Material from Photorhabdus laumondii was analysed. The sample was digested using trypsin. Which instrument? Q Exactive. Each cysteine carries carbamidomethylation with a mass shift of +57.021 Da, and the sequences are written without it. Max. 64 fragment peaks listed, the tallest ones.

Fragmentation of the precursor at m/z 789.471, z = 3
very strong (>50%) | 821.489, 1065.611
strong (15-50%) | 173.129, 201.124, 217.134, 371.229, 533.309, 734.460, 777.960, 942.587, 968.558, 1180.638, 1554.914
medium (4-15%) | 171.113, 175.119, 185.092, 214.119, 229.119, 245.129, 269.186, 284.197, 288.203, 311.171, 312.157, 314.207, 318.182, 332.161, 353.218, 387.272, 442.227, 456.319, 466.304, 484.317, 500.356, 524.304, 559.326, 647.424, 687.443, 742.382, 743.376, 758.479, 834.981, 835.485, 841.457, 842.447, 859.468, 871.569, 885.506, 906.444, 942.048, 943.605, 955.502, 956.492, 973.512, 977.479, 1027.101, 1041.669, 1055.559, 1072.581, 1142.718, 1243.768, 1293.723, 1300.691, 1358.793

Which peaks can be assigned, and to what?
777.960 (y(15)^2), 201.124 (b(2)), 173.129 (a(2)), 371.229 (b(4)), 1554.914 (y(15)), 758.479 (y(7)), 1358.793 (y(13)), 353.218 (b(4)-H2O), 885.506 (y(17)^2), 942.048 (y(18)^2), 835.485 (y(16)^2 13C), 284.197 (internal LIG), 834.981 (y(16)^2), 484.317 (b(5)), 871.569 (y(8)), 456.319 (a(5)), 1041.669 (y(10)), 1243.768 (y(12)), 1027.101 (y(20)^2), 1142.718 (y(11)), 311.171 (internal NPV), 314.207 (b(3)), 687.443 (y(6)), 312.157 (internal PVN(deam)), 466.304 (b(5)-H2O)

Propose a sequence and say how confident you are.
SLIGIITNPVN(deam)TTVAIAAEVLKK
Probability: 98%

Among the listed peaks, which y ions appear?
y6, y7, y8, y10, y11, y12, y13, y15, y16, y17, y18 and y20.

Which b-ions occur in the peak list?
b2, b3, b4 and b5.

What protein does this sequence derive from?
Malate dehydrogenase (mdh, Q7MYW9), residues 112 to 134.

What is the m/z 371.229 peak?
m/z 371.229 is identified as b(4), representing the first 4 residues (SLIG), charge 1+.